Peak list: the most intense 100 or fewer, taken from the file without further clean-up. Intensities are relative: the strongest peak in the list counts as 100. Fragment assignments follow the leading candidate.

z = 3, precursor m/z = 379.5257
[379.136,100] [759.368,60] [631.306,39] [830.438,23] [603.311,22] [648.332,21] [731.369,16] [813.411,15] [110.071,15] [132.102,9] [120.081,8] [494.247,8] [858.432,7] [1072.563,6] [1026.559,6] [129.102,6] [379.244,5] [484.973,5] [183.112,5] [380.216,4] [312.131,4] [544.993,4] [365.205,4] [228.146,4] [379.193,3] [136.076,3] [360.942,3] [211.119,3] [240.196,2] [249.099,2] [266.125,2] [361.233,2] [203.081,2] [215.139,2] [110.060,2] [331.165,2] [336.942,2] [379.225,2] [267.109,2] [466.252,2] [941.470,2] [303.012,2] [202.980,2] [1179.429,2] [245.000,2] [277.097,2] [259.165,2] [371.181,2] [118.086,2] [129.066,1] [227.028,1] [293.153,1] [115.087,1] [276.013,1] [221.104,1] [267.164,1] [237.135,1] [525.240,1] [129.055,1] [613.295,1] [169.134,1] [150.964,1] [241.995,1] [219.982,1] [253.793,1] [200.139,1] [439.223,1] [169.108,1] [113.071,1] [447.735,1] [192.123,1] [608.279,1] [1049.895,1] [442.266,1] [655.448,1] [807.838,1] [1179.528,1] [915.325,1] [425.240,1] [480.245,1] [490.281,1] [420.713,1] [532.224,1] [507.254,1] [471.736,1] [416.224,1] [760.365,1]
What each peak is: y(1) +L (132.10) | b(2) +AR (228.15) | b(3) +H (365.21) | b(4) +E (494.25) | b(5) +H (631.31) | b(6) +Q (759.37) | b(7) +V (858.43) | y(2)-CH4SO (215.14) | y(4)-CH4SO (442.27) | b(2)-NH3 (211.12) | b(5)-H2O (613.30) | b(6)-H2O^2 (371.18) | b(7)-H2O^2 (420.71) | b(8)-CH4SO (941.47) | a(4) (466.25) | a(5) (603.31) | a(6) (731.37) | a(7) (830.44) | int HE-H2O (249.10) | int HQ (266.13) | int HE (267.11) | int HEHQ (532.22) | imm(H) (110.07) | b(6) iso1 (760.37)
Match: ARHEHQVM[+15.9949]L
P(correct): 99%
Modifications: oxidation on M8 | Matched intensity: 47% | Bonds covered: 7 of 8 | From protein: Non-POU domain-containing octamer-binding protein (NONO, Q15233) | Taxon: Homo sapiens | Residues the ladder does not order: A1-R2

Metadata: Sample origin: Homo sapiens. Recorded for this sample: material: lung tumor tissue; clinical group: non-small cell lung carcinoma; extract: MHC class I immunoprecipitation (W6/32), eluted peptides. Enzyme: none (no digestion step). What were the spectra measured on? orbitrap.